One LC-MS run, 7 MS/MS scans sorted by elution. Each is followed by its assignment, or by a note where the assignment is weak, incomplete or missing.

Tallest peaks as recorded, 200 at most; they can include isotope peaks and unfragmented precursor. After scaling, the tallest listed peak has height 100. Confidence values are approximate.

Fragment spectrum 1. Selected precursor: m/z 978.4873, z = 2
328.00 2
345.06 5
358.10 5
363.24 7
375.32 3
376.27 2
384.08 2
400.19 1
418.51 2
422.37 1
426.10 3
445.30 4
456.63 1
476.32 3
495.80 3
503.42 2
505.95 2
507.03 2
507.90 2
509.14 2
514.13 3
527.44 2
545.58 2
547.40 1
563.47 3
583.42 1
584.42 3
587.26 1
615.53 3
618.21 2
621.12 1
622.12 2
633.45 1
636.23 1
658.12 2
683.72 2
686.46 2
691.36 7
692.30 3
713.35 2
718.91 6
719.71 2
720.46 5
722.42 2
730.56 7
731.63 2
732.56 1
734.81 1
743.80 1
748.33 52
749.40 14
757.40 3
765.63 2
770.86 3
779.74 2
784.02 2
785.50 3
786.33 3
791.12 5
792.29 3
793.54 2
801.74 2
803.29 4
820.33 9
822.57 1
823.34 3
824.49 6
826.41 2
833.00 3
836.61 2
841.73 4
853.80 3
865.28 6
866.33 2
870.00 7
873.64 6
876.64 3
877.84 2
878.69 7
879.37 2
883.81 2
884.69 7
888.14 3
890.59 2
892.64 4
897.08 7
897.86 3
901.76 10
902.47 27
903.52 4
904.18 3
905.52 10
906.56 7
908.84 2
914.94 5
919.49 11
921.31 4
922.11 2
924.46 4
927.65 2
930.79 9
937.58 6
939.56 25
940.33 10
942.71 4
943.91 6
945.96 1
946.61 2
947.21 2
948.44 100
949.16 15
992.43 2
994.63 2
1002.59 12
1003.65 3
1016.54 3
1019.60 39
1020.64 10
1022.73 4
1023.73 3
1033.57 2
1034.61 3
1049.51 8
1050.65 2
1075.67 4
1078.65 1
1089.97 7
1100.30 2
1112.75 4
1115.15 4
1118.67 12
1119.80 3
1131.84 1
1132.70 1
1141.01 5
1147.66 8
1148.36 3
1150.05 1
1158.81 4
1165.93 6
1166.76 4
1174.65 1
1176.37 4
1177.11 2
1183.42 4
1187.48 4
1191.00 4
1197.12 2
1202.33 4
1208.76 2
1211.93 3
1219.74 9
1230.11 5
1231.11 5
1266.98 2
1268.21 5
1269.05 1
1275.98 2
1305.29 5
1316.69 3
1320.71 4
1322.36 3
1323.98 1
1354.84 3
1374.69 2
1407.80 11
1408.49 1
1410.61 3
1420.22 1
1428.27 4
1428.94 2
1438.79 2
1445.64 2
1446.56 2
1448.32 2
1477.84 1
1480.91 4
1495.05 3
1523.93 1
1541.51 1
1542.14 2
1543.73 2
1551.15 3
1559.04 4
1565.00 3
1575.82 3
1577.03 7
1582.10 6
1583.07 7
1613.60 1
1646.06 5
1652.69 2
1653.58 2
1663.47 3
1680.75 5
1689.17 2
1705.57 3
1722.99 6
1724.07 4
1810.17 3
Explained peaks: 363.24 y3 +ESK; 476.32 y4 +I; 691.36 y7 +GSA; 748.33 y8 +G; 905.52 y9 +R(cit); 1019.60 y10 +N; 1118.67 y11 +V; 1219.74 y12 +T; 1320.71 y13 +T; 1407.80 y14 +S; 375.32 b3 +QFV; 937.58 b9; 1480.91 b15; 1722.99 b17 +IE; 1002.59 y10-NH3; 445.30 b4-NH3; 720.46 b7-NH3; 820.33 b8-H2O; 919.49 b9-H2O; 1033.57 b10-H2O; 1034.61 b10-NH3; 1575.82 b16-H2O; 692.30 y7 M+1; 749.40 y8 M+1; 906.56 y9 M+1; 1003.65 y10-NH3 M+1; 1020.64 y10 M+1; 1119.80 y11 M+1; 1724.07 b17 M+1
Ranking:
* QFVSSSTTVNR(cit)GGSAIESK: 90%
Monoisotopic mass: 1954.9596 Da
Share of listed intensity explained: 28%

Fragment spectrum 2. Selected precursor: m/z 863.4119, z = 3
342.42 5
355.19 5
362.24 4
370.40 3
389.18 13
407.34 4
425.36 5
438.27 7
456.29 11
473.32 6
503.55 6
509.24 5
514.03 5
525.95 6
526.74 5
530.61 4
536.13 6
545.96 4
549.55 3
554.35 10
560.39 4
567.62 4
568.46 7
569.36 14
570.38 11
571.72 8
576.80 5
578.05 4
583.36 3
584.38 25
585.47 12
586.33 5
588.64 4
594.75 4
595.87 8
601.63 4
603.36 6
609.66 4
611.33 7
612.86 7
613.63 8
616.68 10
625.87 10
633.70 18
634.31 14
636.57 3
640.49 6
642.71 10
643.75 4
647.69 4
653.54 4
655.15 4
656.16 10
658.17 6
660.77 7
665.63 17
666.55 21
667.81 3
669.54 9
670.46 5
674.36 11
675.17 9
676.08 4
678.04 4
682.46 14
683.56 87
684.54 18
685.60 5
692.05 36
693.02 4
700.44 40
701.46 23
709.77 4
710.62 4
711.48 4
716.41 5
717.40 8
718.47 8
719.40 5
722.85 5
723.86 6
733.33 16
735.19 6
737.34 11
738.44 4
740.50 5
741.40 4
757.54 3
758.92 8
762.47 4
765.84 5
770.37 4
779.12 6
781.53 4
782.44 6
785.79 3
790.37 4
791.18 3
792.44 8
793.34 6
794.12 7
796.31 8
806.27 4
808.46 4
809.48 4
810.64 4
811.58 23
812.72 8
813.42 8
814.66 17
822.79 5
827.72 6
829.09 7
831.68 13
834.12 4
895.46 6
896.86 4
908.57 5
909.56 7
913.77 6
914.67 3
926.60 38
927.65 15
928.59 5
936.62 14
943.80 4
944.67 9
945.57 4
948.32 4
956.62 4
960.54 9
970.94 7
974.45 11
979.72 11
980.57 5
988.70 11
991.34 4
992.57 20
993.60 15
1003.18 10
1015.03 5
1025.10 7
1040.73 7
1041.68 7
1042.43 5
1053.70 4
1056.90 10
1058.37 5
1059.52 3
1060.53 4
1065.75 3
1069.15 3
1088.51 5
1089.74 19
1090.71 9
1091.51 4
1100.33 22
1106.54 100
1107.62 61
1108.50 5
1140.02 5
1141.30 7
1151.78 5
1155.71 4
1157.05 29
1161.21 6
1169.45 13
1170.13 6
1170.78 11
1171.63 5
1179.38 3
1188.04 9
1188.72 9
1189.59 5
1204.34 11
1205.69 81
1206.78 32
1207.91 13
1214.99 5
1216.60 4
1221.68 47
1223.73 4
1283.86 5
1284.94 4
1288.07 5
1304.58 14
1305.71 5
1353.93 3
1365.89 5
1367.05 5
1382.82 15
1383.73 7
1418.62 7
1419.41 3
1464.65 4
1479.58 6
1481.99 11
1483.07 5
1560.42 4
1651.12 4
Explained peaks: 700.44 y6; 992.57 y8 +EY; 1106.54 y9 +N; 1205.69 y10 +V; 1003.18 y17++; 1188.04 y20++ +QNQ; 456.29 b4; 584.38 b5 +Q; 811.58 b7 +VQ; 926.60 b8 +D; 988.70 b17++; 1157.05 b20++ +SHL; 1221.68 b21++ +E; 682.46 y6-H2O; 908.57 b8-H2O; 979.72 b17-H2O++; 683.56 b6 or b12-H2O++; 701.46 y6 M+1; 812.72 b7 M+1; 927.65 b8 M+1; 993.60 y8 M+1; 1107.62 y9 M+1; 1206.78 y10 M+1
Ranking:
* GRQNQVQDNEN(deam)VVNEYSSHLEK: 40%
* GRQNQVQDN(deam)ENVVNEYSSHLEK: 35%
* GRQNQVQDNENVVN(deam)EYSSHLEK: 10%
* GRQNQVQ(deam)DNENVVNEYSSHLEK: 5%
Localization is not certain.

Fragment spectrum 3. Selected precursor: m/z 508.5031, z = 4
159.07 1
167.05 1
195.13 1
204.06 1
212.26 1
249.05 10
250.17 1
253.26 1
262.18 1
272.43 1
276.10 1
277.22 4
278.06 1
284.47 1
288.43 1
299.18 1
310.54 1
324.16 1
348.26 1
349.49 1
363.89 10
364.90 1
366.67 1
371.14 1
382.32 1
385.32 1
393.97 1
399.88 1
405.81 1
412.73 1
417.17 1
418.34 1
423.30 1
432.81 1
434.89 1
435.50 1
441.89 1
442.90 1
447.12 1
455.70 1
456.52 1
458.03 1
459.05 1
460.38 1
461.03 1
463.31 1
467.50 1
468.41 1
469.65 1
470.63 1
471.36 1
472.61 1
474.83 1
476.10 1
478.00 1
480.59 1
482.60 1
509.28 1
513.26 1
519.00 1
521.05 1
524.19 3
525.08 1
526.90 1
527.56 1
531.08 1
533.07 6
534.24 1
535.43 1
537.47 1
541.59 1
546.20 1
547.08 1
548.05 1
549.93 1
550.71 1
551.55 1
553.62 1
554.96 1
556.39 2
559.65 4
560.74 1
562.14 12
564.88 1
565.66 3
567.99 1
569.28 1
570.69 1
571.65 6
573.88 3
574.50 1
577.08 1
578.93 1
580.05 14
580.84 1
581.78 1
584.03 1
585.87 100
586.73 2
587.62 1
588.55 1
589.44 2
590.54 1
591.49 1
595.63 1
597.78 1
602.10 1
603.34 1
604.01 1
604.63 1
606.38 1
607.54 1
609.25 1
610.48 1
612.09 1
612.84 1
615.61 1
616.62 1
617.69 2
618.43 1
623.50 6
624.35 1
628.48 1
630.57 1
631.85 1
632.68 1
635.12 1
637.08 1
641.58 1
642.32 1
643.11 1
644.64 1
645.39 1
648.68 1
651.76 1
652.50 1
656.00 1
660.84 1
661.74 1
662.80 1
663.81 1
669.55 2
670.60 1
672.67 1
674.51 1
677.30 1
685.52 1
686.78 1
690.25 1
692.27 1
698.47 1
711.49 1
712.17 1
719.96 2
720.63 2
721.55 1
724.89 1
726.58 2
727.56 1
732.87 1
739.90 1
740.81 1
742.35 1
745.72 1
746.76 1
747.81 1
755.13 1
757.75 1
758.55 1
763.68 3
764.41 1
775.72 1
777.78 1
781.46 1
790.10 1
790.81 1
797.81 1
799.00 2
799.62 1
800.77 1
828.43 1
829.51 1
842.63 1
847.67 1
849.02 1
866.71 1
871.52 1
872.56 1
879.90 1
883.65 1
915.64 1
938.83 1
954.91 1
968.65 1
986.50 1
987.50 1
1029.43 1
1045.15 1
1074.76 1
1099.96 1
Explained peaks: 726.58 y6; 363.89 y6++; 669.55 y11++; 763.68 y13++ +ST; 533.07 y14+++ +A; 562.14 y15+++ +S; 585.87 y16+++ +A; 623.50 y17+++ +L; 277.22 b2 +YL; 249.05 a2; 580.05 y16-H2O+++ or y16-NH3+++; 727.56 y6 M+1
Ranking:
* YLASASTMDHAR(cit)HGFLPR: 90%
Monoisotopic mass: 2029.9792 Da
Share of listed intensity explained: 65%

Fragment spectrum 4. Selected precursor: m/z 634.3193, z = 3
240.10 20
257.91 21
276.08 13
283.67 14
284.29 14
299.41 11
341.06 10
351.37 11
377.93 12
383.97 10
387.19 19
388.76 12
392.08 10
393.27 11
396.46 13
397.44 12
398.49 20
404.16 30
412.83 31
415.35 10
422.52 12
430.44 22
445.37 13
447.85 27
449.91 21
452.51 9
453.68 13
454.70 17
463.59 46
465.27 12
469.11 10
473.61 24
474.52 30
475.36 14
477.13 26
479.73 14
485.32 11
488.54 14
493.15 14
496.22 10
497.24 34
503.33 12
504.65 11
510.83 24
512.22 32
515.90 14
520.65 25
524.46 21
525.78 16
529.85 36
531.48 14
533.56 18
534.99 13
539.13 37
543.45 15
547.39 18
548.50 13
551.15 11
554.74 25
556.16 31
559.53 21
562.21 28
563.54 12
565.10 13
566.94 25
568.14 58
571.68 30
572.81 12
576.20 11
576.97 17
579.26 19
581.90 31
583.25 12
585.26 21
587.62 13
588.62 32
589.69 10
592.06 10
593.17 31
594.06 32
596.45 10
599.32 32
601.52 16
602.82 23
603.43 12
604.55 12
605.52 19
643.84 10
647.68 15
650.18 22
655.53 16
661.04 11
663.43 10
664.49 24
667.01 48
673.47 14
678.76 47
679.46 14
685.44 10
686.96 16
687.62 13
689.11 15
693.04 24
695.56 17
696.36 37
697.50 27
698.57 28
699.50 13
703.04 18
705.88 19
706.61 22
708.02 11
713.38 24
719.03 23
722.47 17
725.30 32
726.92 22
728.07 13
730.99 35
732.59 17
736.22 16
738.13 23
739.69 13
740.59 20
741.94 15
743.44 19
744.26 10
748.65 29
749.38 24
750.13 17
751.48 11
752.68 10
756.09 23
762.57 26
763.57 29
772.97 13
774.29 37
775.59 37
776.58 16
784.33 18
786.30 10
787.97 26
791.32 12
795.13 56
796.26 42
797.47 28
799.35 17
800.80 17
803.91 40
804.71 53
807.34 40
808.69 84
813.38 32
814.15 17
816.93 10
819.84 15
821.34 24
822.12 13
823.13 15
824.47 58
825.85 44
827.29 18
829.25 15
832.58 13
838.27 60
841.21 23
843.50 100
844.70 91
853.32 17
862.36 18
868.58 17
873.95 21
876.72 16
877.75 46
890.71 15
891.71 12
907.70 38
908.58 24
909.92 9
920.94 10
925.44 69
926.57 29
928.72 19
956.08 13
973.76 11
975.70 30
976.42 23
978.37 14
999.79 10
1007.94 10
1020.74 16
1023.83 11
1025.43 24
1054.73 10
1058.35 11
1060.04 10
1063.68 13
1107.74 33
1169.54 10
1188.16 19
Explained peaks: 568.14 y4; 696.36 y5 +Q; 824.47 y6 +Q; 925.44 y7 +T; 463.59 y7++; 563.54 y9++ +SL; 775.59 b6; 539.13 b9++ +SLT; 667.01 b11++ +QQ; 276.08 b2 or y2; 813.38 y13++ or b13++; 776.58 b6 M+1; 926.57 y7 M+1
Ranking:
* FQKEIESLTQQYEEK as its M+1 isotope: 99%
Monoisotopic mass: 1898.9262 Da
Share of listed intensity explained: 11%

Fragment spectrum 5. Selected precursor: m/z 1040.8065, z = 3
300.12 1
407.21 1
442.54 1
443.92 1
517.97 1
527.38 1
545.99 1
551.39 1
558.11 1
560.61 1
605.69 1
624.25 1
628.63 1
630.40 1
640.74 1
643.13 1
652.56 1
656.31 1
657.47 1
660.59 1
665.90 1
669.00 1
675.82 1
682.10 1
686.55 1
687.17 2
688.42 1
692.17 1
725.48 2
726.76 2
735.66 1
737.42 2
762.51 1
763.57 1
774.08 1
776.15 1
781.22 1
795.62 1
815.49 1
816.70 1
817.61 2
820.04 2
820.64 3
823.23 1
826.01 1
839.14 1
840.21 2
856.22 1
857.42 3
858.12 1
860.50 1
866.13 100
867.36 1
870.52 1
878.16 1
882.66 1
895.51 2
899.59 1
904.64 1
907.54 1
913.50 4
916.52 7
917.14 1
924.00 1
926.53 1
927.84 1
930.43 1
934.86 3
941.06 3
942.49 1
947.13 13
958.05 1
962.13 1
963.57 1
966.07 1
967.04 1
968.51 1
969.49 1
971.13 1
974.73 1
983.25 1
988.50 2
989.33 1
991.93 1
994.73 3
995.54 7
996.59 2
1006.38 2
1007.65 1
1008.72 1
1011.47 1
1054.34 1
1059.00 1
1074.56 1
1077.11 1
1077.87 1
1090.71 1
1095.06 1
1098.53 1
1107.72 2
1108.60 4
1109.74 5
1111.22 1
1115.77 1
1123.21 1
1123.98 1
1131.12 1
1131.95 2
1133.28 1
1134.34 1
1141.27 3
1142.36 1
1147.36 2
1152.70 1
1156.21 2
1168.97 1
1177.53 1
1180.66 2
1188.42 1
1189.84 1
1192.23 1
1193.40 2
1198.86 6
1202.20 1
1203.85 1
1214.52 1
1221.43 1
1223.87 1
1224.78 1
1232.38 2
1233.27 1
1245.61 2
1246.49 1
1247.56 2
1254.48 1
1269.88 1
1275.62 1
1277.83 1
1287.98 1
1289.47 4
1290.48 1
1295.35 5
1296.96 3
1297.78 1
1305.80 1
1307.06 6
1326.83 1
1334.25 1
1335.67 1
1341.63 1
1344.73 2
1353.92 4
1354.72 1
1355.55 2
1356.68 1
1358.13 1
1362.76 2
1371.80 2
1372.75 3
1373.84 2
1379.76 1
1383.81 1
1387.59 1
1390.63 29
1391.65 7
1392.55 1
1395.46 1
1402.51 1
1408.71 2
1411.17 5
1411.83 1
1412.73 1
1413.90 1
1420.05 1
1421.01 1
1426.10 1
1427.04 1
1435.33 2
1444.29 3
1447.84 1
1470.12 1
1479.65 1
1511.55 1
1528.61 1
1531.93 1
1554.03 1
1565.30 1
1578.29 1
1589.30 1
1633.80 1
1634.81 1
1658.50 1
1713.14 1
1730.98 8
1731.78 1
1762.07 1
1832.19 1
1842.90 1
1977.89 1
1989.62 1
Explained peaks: 820.64 y6; 994.73 y8 +SS; 1109.74 y9 +D; 817.61 y14++; 1730.98 y15 +P; 866.13 y15++; 916.52 y16++ +T; 995.54 y18++ +GT; 1141.27 y20++ +KY; 1198.86 y21++ +D; 1307.06 y23++ +SE; 947.13 y25+++ +PE; 1289.47 b12; 1390.63 b13 +T; 913.50 b17++; 1444.29 b26++; 1372.75 b13-H2O; 1353.92 b25-H2O++; 1435.33 b26-H2O++; 1290.48 b12 M+1; 1373.84 b13-H2O M+1; 1391.65 b13 M+1
Ranking:
* N(-nh3)GQPESEDKYGTTPPQLDADSSYFLYSK: 40%
* NGQ(-nh3)PESEDKYGTTPPQLDADSSYFLYSK: 5%
Localization is not certain.

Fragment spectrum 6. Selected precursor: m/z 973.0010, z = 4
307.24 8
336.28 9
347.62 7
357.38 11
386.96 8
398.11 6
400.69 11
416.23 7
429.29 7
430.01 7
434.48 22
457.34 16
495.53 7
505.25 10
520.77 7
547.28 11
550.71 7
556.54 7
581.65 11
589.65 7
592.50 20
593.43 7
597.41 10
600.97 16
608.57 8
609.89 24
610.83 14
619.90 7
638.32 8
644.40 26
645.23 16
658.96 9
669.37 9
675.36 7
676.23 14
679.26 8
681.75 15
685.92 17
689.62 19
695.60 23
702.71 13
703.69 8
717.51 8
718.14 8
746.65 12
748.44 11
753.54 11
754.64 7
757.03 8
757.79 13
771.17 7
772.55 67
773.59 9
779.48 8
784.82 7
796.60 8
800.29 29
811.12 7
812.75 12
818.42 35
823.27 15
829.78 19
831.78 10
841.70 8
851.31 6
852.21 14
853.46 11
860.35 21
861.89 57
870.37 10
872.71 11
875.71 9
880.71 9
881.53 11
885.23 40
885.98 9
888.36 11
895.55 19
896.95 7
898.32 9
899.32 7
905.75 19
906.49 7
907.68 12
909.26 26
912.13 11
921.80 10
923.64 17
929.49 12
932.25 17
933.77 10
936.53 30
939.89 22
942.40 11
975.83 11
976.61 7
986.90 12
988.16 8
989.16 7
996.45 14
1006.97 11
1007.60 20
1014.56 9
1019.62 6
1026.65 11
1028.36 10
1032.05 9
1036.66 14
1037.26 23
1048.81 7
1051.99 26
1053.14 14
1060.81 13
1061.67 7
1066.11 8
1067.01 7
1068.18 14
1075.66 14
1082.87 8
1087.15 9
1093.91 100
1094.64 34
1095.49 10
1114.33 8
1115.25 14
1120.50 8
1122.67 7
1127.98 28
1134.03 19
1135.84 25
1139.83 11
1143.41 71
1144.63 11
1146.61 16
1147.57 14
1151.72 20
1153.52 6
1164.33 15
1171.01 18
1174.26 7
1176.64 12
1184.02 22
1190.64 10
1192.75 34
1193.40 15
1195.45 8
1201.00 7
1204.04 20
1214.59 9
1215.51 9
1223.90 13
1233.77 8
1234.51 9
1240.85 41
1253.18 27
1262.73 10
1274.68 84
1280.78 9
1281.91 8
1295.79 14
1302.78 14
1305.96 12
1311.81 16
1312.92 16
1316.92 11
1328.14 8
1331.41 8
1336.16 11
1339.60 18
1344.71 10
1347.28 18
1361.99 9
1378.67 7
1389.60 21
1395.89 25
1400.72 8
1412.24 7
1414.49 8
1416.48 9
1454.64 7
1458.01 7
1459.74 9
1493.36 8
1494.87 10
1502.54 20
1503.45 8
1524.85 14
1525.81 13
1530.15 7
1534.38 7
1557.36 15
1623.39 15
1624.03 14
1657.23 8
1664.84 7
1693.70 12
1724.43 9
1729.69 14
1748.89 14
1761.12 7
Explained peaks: 675.36 y6; 772.55 y7 +P; 386.96 y7++; 1151.72 y10 +YSE; 1280.78 y11 +E; 1395.89 y12 +D; 1524.85 y13 +E; 861.89 y15++ +VV; 1036.66 y18++ +VYS; 1093.91 y19++ +N(deam); 1143.41 y20++ +V; 1192.75 y21++ +V; 1274.68 y22++ +Y; 1623.39 y28++; 644.40 b6; 556.54 b10++; 852.21 b15++; 1494.87 b26++; 416.23 y4-H2O; 1378.67 y12-NH3; 773.59 y7 M+1; 1281.91 y11 M+1; 1525.81 y13 M+1
Ranking:
* STVLKDLKPETEYVVN(deam)VYSVVEDEYSEPLKGTEK: 85%
* STVLKDLKPETEYVVNVYSVVEDEYSEPLKGTEK as its M+1 isotope: 5%
The extra dalton could be deamidation or an isotope peak.
Monoisotopic mass: 3887.9456 Da
Share of listed intensity explained: 22%

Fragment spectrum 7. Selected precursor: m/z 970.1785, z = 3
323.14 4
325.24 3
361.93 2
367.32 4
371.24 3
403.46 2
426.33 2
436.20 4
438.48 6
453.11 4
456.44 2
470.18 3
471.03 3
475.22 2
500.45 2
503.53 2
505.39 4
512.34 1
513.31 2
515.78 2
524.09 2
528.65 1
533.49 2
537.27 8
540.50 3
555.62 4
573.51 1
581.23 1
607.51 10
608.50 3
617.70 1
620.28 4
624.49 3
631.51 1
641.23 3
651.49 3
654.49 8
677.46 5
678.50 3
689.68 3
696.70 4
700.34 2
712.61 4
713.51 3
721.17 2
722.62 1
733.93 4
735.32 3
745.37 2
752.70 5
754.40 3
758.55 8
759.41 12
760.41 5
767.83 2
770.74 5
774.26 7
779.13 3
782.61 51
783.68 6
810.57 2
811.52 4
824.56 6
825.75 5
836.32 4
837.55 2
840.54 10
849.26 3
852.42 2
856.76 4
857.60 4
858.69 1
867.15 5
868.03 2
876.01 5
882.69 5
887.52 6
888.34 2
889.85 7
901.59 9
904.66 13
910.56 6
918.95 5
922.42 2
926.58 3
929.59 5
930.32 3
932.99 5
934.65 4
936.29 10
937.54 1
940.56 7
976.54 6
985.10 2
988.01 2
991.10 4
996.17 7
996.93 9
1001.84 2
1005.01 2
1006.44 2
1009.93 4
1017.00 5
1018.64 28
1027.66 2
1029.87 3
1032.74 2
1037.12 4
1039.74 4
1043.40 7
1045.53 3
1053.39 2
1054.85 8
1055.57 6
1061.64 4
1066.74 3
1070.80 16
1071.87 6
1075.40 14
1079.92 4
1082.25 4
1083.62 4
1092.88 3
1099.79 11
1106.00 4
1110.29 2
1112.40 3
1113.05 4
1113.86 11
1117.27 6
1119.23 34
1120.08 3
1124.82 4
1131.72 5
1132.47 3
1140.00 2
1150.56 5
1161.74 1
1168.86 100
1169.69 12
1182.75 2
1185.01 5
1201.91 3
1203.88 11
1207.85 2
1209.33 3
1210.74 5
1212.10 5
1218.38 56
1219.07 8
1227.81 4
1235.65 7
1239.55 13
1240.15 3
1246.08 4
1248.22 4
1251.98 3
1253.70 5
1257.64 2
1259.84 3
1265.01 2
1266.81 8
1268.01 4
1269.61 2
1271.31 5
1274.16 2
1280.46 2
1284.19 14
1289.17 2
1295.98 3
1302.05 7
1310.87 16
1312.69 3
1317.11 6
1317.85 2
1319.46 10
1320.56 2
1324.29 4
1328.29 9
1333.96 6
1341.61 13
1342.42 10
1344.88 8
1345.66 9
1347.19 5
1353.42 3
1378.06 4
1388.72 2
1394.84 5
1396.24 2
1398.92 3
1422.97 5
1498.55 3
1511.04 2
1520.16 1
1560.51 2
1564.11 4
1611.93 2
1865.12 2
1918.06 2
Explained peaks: 824.56 y8; 1070.80 y10 +FV; 782.61 y15++; 840.54 y16++ +D; 1075.40 y20++; 1341.61 y26++; 759.41 b8; 760.41 b8 M+1; 1071.87 y10 M+1
Ranking:
* IIGFGSALLEEVDPNPAN(deam)FVGAGIIHTR: 70%
* IIGFGSALLEEVDPN(deam)PANFVGAGIIHTR: 10%
Localization is not certain.

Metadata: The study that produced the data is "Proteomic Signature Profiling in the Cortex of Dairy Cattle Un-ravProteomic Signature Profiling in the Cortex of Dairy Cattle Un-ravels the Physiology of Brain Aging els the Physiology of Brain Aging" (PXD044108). Taxonomy: Bos taurus. Recorded for this sample: material: brain cortex; health: healthy; treatment: aged (16-24 years). For digestion, trypsin was used. Mass spectrometer: LTQ Orbitrap. Fragmentation method: CID. Low-resolution MS/MS; allow 0.5 m/z on fragment masses.